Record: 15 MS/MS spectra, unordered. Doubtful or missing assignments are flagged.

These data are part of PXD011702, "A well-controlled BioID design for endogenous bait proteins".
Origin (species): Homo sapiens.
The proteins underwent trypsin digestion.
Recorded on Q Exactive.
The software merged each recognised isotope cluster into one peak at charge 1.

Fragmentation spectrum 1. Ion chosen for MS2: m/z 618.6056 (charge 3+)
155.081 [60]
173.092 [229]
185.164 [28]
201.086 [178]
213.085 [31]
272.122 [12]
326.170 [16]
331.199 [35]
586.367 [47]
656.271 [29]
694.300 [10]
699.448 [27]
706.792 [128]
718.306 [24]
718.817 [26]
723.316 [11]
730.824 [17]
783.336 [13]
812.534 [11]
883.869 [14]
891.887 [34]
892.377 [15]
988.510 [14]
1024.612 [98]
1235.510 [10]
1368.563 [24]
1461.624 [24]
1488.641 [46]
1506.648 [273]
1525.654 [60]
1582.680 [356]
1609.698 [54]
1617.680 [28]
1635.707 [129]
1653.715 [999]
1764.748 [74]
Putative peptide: unknown

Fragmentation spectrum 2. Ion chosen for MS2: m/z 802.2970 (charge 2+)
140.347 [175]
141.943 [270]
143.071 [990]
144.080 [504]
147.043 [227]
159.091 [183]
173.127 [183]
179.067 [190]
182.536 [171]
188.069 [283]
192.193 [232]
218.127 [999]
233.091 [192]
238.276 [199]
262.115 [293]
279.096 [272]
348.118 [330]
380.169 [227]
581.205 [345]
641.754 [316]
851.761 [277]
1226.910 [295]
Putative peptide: YDSGQDLDEEGMNM
Match confidence: about even, 60%
Other contenders: other (about even, 40%)
Peaks accounted for:
140.347 [175] = ?
141.943 [270] = ?
143.071 [990] = ?
144.080 [504] = ?
147.043 [227] = ?
159.091 [183] = ?
173.127 [183] = ?
179.067 [190] = ?
182.536 [171] = ?
188.069 [283] = ?
192.193 [232] = ?
218.127 [999] = ?
233.091 [192] = ?
238.276 [199] = ?
262.115 [293] = ?
279.096 [272] = b2
348.118 [330] = b3-H2O
380.169 [227] = ?
581.205 [345] = y5
641.754 [316] = ?
851.761 [277] = ?
1226.910 [295] = ?

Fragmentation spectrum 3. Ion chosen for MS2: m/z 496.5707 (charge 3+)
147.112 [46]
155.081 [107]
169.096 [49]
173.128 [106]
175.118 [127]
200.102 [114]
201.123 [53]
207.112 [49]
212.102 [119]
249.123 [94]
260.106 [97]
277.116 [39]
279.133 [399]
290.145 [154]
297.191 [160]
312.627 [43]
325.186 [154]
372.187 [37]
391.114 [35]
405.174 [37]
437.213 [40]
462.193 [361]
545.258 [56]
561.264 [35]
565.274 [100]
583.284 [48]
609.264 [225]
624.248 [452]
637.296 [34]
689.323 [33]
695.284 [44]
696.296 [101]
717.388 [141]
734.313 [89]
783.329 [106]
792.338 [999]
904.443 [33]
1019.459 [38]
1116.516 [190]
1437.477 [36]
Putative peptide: GAAATPGGLPAPC[Cysteinyl]ASK
Match confidence: highly likely, 85%
Other contenders: other (less likely, 15%)
Peaks accounted for:
147.112 [46] = y1
155.081 [107] = internal PG
169.096 [49] = internal PA
173.128 [106] = ?
175.118 [127] = ?
200.102 [114] = b3
201.123 [53] = ?
207.112 [49] = ?
212.102 [119] = internal PGG
249.123 [94] = ?
260.106 [97] = ?
277.116 [39] = ?
279.133 [399] = ?
290.145 [154] = ?
297.191 [160] = ?
312.627 [43] = y5++
325.186 [154] = internal PGGL
372.187 [37] = b5
391.114 [35] = ?
405.174 [37] = ?
437.213 [40] = ?
462.193 [361] = ?
545.258 [56] = ?
561.264 [35] = ?
565.274 [100] = b8-H2O
583.284 [48] = b8
609.264 [225] = ?
624.248 [452] = y5
637.296 [34] = ?
689.323 [33] = ?
695.284 [44] = y6
696.296 [101] = ?
717.388 [141] = ?
734.313 [89] = ?
783.329 [106] = ?
792.338 [999] = y7
904.443 [33] = ?
1019.459 [38] = y10
1116.516 [190] = y11
1437.477 [36] = ?

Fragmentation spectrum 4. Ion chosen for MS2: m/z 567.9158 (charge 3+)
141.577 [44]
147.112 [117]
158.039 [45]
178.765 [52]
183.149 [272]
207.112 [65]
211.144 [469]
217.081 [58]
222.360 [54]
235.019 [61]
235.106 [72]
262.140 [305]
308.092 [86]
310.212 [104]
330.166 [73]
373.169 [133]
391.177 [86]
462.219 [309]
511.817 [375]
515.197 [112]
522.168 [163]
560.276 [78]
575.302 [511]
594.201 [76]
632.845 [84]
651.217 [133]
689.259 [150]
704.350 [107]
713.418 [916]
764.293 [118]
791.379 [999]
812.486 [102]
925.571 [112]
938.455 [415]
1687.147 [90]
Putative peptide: C[Glutathione]LELFSELAEDK
Match confidence: highly likely, 90%
Peaks accounted for:
141.577 [44] = ?
147.112 [117] = y1
158.039 [45] = ?
178.765 [52] = ?
183.149 [272] = ?
207.112 [65] = internal FS-CO
211.144 [469] = ?
217.081 [58] = internal SE
222.360 [54] = ?
235.019 [61] = ?
235.106 [72] = internal FS
262.140 [305] = y2
308.092 [86] = ?
310.212 [104] = ?
330.166 [73] = internal SEL
373.169 [133] = y3-H2O
391.177 [86] = y3
462.219 [309] = y4
511.817 [375] = ?
515.197 [112] = ?
522.168 [163] = b2
560.276 [78] = ?
575.302 [511] = y5
594.201 [76] = ?
632.845 [84] = ?
651.217 [133] = b3
689.259 [150] = ?
704.350 [107] = y6
713.418 [916] = ?
764.293 [118] = b4
791.379 [999] = y7
812.486 [102] = ?
925.571 [112] = ?
938.455 [415] = y8
1687.147 [90] = ?

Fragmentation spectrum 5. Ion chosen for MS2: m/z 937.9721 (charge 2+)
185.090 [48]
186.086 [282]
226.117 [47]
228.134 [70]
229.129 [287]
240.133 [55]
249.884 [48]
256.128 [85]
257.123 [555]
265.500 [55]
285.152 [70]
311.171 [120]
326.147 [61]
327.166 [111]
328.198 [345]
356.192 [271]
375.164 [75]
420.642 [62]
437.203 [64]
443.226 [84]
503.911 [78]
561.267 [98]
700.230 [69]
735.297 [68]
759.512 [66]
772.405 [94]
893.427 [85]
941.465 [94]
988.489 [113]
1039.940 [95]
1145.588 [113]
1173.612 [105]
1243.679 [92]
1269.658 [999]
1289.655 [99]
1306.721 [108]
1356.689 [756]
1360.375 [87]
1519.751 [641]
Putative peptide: AGGAVYSPALTDFTFMVK
Match confidence: highly likely, 90%
Peaks accounted for:
185.090 [48] = internal SP
186.086 [282] = b3
226.117 [47] = ?
228.134 [70] = internal GAV
229.129 [287] = a4
240.133 [55] = ?
249.884 [48] = ?
256.128 [85] = internal SPA
257.123 [555] = b4
265.500 [55] = ?
285.152 [70] = ?
311.171 [120] = ?
326.147 [61] = ?
327.166 [111] = ?
328.198 [345] = a5
356.192 [271] = b5
375.164 [75] = ?
420.642 [62] = ?
437.203 [64] = ?
443.226 [84] = ?
503.911 [78] = ?
561.267 [98] = ?
700.230 [69] = ?
735.297 [68] = ?
759.512 [66] = ?
772.405 [94] = y6
893.427 [85] = ?
941.465 [94] = ?
988.489 [113] = y8
1039.940 [95] = ?
1145.588 [113] = ?
1173.612 [105] = ?
1243.679 [92] = ?
1269.658 [999] = y11
1289.655 [99] = ?
1306.721 [108] = ?
1356.689 [756] = y12
1360.375 [87] = ?
1519.751 [641] = y13

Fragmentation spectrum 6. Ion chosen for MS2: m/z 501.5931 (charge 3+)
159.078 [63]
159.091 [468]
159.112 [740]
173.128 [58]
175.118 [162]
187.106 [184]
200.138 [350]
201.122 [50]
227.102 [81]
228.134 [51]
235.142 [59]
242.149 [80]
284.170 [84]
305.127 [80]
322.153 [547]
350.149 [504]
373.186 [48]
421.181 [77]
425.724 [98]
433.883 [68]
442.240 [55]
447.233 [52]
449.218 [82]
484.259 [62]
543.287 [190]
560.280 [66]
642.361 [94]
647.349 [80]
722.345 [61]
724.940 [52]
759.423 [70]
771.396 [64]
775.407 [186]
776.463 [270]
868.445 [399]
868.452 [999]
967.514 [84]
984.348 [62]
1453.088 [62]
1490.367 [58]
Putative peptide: SVWYVPEVTGTHK
Match confidence: almost certain, 99%
Peaks accounted for:
159.078 [63] = internal TG
159.091 [468] = imm W
159.112 [740] = a2
173.128 [58] = internal VT-CO
175.118 [162] = ?
187.106 [184] = b2
200.138 [350] = ?
201.122 [50] = internal VT
227.102 [81] = internal PE
228.134 [51] = ?
235.142 [59] = ?
242.149 [80] = ?
284.170 [84] = y2
305.127 [80] = ?
322.153 [547] = internal WY-CO
350.149 [504] = internal WY
373.186 [48] = b3
421.181 [77] = ?
425.724 [98] = y8-H2O++
433.883 [68] = ?
442.240 [55] = y4
447.233 [52] = ?
449.218 [82] = internal VWY
484.259 [62] = y9++
543.287 [190] = y5
560.280 [66] = ?
642.361 [94] = y6
647.349 [80] = ?
722.345 [61] = ?
724.940 [52] = ?
759.423 [70] = ?
771.396 [64] = y7
775.407 [186] = ?
776.463 [270] = ?
868.445 [399] = ?
868.452 [999] = y8
967.514 [84] = y9
984.348 [62] = ?
1453.088 [62] = ?
1490.367 [58] = ?

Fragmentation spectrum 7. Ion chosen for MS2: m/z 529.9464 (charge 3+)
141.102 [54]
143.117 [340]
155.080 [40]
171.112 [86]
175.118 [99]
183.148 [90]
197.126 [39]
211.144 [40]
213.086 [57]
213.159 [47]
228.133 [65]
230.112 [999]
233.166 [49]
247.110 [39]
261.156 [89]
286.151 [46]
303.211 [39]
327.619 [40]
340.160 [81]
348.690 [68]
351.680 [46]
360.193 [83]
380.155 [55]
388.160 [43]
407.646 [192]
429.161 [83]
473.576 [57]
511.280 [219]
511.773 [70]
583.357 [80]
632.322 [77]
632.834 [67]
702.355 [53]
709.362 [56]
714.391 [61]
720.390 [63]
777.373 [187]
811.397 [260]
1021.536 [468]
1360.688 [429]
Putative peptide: GLGPGGQPIDANHLNK
Match confidence: highly likely, 90%
Peaks accounted for:
141.102 [54] = ?
143.117 [340] = a2
155.080 [40] = internal GP
171.112 [86] = b2
175.118 [99] = ?
183.148 [90] = internal PI-CO
197.126 [39] = ?
211.144 [40] = internal PI
213.086 [57] = ?
213.159 [47] = ?
228.133 [65] = b3
230.112 [999] = ?
233.166 [49] = ?
247.110 [39] = ?
261.156 [89] = y2
286.151 [46] = ?
303.211 [39] = ?
327.619 [40] = ?
340.160 [81] = internal PGGQ
348.690 [68] = y6++
351.680 [46] = ?
360.193 [83] = ?
380.155 [55] = ?
388.160 [43] = ?
407.646 [192] = ?
429.161 [83] = ?
473.576 [57] = ?
511.280 [219] = y9++
511.773 [70] = ?
583.357 [80] = ?
632.322 [77] = y12++
632.834 [67] = ?
702.355 [53] = ?
709.362 [56] = y14++
714.391 [61] = ?
720.390 [63] = ?
777.373 [187] = ?
811.397 [260] = y7
1021.536 [468] = y9
1360.688 [429] = y13

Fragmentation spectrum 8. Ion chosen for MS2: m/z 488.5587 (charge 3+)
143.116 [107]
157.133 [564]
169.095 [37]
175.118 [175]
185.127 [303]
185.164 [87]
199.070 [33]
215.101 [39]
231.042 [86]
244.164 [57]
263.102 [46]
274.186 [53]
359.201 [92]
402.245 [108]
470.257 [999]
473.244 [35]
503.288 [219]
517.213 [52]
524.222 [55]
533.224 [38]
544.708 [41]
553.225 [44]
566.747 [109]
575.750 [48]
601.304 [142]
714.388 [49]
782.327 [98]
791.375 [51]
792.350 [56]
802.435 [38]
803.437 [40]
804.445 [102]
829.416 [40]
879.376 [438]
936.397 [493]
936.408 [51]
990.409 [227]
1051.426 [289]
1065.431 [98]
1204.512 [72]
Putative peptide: ALVDGPC[Glutathione]TQVR
Match confidence: highly likely, 90%
Peaks accounted for:
143.116 [107] = ?
157.133 [564] = a2
169.095 [37] = ?
175.118 [175] = y1
185.127 [303] = b2
185.164 [87] = ?
199.070 [33] = ?
215.101 [39] = ?
231.042 [86] = ?
244.164 [57] = ?
263.102 [46] = ?
274.186 [53] = y2
359.201 [92] = ?
402.245 [108] = y3
470.257 [999] = ?
473.244 [35] = ?
503.288 [219] = y4
517.213 [52] = ?
524.222 [55] = y7-H2O++
533.224 [38] = y7++
544.708 [41] = ?
553.225 [44] = ?
566.747 [109] = ?
575.750 [48] = ?
601.304 [142] = ?
714.388 [49] = ?
782.327 [98] = ?
791.375 [51] = ?
792.350 [56] = ?
802.435 [38] = ?
803.437 [40] = ?
804.445 [102] = ?
829.416 [40] = ?
879.376 [438] = ?
936.397 [493] = ?
936.408 [51] = ?
990.409 [227] = y6-H2O
1051.426 [289] = ?
1065.431 [98] = y7
1204.512 [72] = ?

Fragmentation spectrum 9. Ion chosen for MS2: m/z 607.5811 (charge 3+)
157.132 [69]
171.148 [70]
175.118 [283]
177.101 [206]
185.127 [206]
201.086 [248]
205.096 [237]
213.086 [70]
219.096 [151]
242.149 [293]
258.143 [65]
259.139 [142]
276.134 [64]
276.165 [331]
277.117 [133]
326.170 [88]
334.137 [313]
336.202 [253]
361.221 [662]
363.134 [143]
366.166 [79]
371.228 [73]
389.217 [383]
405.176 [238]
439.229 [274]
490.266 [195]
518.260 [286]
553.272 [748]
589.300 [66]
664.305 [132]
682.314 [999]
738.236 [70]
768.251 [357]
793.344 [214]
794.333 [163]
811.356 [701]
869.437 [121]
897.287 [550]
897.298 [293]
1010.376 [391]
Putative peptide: VVHSYEELEENYTR with an iron(III) ion in place of three protons (+52.911 Da) (unlocalised)
Match confidence: highly likely, 90%
Peaks accounted for:
157.132 [69] = ?
171.148 [70] = a2
175.118 [283] = y1
177.101 [206] = ?
185.127 [206] = ?
201.086 [248] = ?
205.096 [237] = ?
213.086 [70] = ?
219.096 [151] = ?
242.149 [293] = ?
258.143 [65] = ?
259.139 [142] = y2-NH3
276.134 [64] = ?
276.165 [331] = y2
277.117 [133] = ?
326.170 [88] = ?
334.137 [313] = ?
336.202 [253] = b3
361.221 [662] = ?
363.134 [143] = ?
366.166 [79] = ?
371.228 [73] = ?
389.217 [383] = ?
405.176 [238] = ?
439.229 [274] = y3
490.266 [195] = ?
518.260 [286] = ?
553.272 [748] = y4
589.300 [66] = ?
664.305 [132] = y5-H2O
682.314 [999] = y5
738.236 [70] = ?
768.251 [357] = b6
793.344 [214] = y6-H2O
794.333 [163] = y6-NH3
811.356 [701] = y6
869.437 [121] = ?
897.287 [550] = ?
897.298 [293] = b7
1010.376 [391] = b8

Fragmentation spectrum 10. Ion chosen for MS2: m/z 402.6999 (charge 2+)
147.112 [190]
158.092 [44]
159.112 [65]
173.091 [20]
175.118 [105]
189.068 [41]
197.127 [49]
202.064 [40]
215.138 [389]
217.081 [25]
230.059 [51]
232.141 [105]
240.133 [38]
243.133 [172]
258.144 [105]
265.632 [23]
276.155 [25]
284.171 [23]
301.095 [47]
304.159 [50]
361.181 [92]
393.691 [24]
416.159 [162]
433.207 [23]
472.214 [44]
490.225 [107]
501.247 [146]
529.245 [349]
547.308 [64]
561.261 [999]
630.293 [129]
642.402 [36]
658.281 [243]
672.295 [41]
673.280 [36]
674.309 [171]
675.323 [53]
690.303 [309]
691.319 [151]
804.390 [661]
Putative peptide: LEAEEGR at M+1
Match confidence: almost certain, 99%
Peaks accounted for:
147.112 [190] = ?
158.092 [44] = y1-NH3
159.112 [65] = ?
173.091 [20] = ?
175.118 [105] = y1
189.068 [41] = ?
197.127 [49] = ?
202.064 [40] = ?
215.138 [389] = a2
217.081 [25] = ?
230.059 [51] = ?
232.141 [105] = y2
240.133 [38] = ?
243.133 [172] = b2
258.144 [105] = ?
265.632 [23] = ?
276.155 [25] = ?
284.171 [23] = ?
301.095 [47] = ?
304.159 [50] = ?
361.181 [92] = y3
393.691 [24] = ?
416.159 [162] = ?
433.207 [23] = ?
472.214 [44] = y4-H2O
490.225 [107] = y4
501.247 [146] = ?
529.245 [349] = ?
547.308 [64] = ?
561.261 [999] = y5
630.293 [129] = ?
642.402 [36] = ?
658.281 [243] = ?
672.295 [41] = y6-H2O
673.280 [36] = y6-NH3
674.309 [171] = ?
675.323 [53] = ?
690.303 [309] = y6
691.319 [151] = ?
804.390 [661] = ?

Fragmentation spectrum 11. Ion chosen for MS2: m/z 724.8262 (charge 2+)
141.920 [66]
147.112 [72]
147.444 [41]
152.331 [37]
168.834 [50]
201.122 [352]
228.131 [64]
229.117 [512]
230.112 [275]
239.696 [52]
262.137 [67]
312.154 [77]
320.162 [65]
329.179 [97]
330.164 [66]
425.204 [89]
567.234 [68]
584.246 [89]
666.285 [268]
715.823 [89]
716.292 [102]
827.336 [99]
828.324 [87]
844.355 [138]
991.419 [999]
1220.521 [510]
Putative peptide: VETQFQN[Ammonia-loss]GHYDK
Match confidence: more likely than not, 65%
Other contenders: VETQFQ[Ammonia-loss]NGHYDK (less likely, 5%); other (less likely, 30%)
Peaks accounted for for the leading candidate:
141.920 [66] = ?
147.112 [72] = y1
147.444 [41] = ?
152.331 [37] = ?
168.834 [50] = ?
201.122 [352] = a2
228.131 [64] = ?
229.117 [512] = b2
230.112 [275] = internal TQ
239.696 [52] = ?
262.137 [67] = y2
312.154 [77] = b3-H2O
320.162 [65] = ?
329.179 [97] = ?
330.164 [66] = b3
425.204 [89] = y3
567.234 [68] = ?
584.246 [89] = ?
666.285 [268] = y11-H2O++
715.823 [89] = p-H2O++
716.292 [102] = y6
827.336 [99] = y7-NH3
828.324 [87] = ?
844.355 [138] = y7
991.419 [999] = y8
1220.521 [510] = y10

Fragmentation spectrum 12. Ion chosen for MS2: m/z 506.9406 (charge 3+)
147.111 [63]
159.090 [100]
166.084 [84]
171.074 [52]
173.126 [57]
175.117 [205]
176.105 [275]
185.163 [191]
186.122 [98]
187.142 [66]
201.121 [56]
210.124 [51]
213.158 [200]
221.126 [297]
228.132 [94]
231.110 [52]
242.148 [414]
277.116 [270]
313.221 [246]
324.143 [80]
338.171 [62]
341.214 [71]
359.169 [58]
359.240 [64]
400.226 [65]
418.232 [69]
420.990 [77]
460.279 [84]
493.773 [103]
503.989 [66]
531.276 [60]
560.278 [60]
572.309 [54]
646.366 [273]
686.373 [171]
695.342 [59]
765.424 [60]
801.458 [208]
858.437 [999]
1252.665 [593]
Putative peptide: FTQGVKPDWTIAR
Match confidence: almost certain, 99%
Peaks accounted for:
147.111 [63] = ?
159.090 [100] = imm W
166.084 [84] = ?
171.074 [52] = ?
173.126 [57] = ?
175.117 [205] = y1
176.105 [275] = ?
185.163 [191] = ?
186.122 [98] = ?
187.142 [66] = ?
201.121 [56] = ?
210.124 [51] = ?
213.158 [200] = ?
221.126 [297] = a2
228.132 [94] = ?
231.110 [52] = b2-H2O
242.148 [414] = ?
277.116 [270] = ?
313.221 [246] = ?
324.143 [80] = ?
338.171 [62] = ?
341.214 [71] = ?
359.169 [58] = b3-H2O
359.240 [64] = y3
400.226 [65] = ?
418.232 [69] = ?
420.990 [77] = ?
460.279 [84] = y4
493.773 [103] = y8++
503.989 [66] = ?
531.276 [60] = ?
560.278 [60] = ?
572.309 [54] = ?
646.366 [273] = y5
686.373 [171] = y12++
695.342 [59] = ?
765.424 [60] = ?
801.458 [208] = ?
858.437 [999] = y7
1252.665 [593] = y11-H2O

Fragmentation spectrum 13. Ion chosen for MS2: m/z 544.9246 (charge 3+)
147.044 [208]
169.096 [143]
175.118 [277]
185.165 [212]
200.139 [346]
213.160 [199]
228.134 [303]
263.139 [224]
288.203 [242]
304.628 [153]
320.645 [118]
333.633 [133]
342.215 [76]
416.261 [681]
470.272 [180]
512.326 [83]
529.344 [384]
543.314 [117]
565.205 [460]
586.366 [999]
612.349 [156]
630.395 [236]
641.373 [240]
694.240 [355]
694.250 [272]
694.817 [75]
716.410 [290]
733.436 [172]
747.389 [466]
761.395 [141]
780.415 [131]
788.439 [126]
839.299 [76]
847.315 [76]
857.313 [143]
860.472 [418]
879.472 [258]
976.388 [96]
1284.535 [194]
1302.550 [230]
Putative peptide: KPLDGEYFTLQIR plus an iron(III) ion in place of three protons (+52.911 Da), site not determined
Match confidence: about even, 40%
Other contenders: other (about even, 60%)
Peaks accounted for:
147.044 [208] = ?
169.096 [143] = ?
175.118 [277] = y1
185.165 [212] = ?
200.139 [346] = ?
213.160 [199] = ?
228.134 [303] = ?
263.139 [224] = ?
288.203 [242] = y2
304.628 [153] = ?
320.645 [118] = ?
333.633 [133] = ?
342.215 [76] = ?
416.261 [681] = y3
470.272 [180] = ?
512.326 [83] = ?
529.344 [384] = y4
543.314 [117] = ?
565.205 [460] = ?
586.366 [999] = ?
612.349 [156] = ?
630.395 [236] = y5
641.373 [240] = ?
694.240 [355] = ?
694.250 [272] = ?
694.817 [75] = ?
716.410 [290] = ?
733.436 [172] = ?
747.389 [466] = ?
761.395 [141] = ?
780.415 [131] = ?
788.439 [126] = ?
839.299 [76] = ?
847.315 [76] = ?
857.313 [143] = ?
860.472 [418] = ?
879.472 [258] = ?
976.388 [96] = ?
1284.535 [194] = ?
1302.550 [230] = ?

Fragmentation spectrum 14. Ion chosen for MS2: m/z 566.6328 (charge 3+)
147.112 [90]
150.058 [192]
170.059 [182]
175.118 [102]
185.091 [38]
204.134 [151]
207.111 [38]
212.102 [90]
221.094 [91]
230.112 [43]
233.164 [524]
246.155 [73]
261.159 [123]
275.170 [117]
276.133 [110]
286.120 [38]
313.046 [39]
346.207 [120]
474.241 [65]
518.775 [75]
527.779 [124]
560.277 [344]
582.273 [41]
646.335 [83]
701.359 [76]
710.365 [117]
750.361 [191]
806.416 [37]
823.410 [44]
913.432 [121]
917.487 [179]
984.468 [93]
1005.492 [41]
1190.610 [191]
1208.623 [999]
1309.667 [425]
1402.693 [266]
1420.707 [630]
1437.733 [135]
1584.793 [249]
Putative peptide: LFQTPGHTEELVAAGK
Match confidence: almost certain, 99%
Peaks accounted for:
147.112 [90] = y1
150.058 [192] = ?
170.059 [182] = ?
175.118 [102] = ?
185.091 [38] = ?
204.134 [151] = y2
207.111 [38] = ?
212.102 [90] = internal QT-H2O
221.094 [91] = ?
230.112 [43] = internal QT
233.164 [524] = a2
246.155 [73] = ?
261.159 [123] = b2
275.170 [117] = y3
276.133 [110] = internal FQ
286.120 [38] = ?
313.046 [39] = ?
346.207 [120] = y4
474.241 [65] = ?
518.775 [75] = y10-H2O++
527.779 [124] = y10++
560.277 [344] = ?
582.273 [41] = ?
646.335 [83] = y13-H2O++
701.359 [76] = ?
710.365 [117] = y14-H2O++
750.361 [191] = ?
806.416 [37] = ?
823.410 [44] = ?
913.432 [121] = ?
917.487 [179] = y9
984.468 [93] = ?
1005.492 [41] = ?
1190.610 [191] = y12-H2O
1208.623 [999] = y12
1309.667 [425] = y13
1402.693 [266] = ?
1420.707 [630] = y14-NH3
1437.733 [135] = y14
1584.793 [249] = y15

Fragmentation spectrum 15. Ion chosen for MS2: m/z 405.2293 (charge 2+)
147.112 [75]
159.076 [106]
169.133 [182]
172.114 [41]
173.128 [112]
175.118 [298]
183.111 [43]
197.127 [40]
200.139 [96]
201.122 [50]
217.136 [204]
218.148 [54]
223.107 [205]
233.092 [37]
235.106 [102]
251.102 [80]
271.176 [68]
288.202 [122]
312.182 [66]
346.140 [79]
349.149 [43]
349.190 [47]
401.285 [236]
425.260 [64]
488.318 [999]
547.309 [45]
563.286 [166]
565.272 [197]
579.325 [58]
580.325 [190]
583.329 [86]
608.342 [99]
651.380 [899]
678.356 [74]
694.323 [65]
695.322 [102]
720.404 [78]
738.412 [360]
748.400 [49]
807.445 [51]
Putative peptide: ASYSLIR
Match confidence: almost certain, 99%
Peaks accounted for:
147.112 [75] = ?
159.076 [106] = b2
169.133 [182] = ?
172.114 [41] = ?
173.128 [112] = internal SL-CO
175.118 [298] = y1
183.111 [43] = internal SL-H2O
197.127 [40] = ?
200.139 [96] = ?
201.122 [50] = internal SL
217.136 [204] = ?
218.148 [54] = ?
223.107 [205] = internal SY-CO
233.092 [37] = internal SY-H2O
235.106 [102] = ?
251.102 [80] = internal SY
271.176 [68] = y2-NH3
288.202 [122] = y2
312.182 [66] = ?
346.140 [79] = ?
349.149 [43] = ?
349.190 [47] = ?
401.285 [236] = y3
425.260 [64] = ?
488.318 [999] = y4
547.309 [45] = ?
563.286 [166] = ?
565.272 [197] = ?
579.325 [58] = ?
580.325 [190] = ?
583.329 [86] = ?
608.342 [99] = ?
651.380 [899] = y5
678.356 [74] = ?
694.323 [65] = ?
695.322 [102] = ?
720.404 [78] = y6-H2O
738.412 [360] = y6
748.400 [49] = ?
807.445 [51] = ?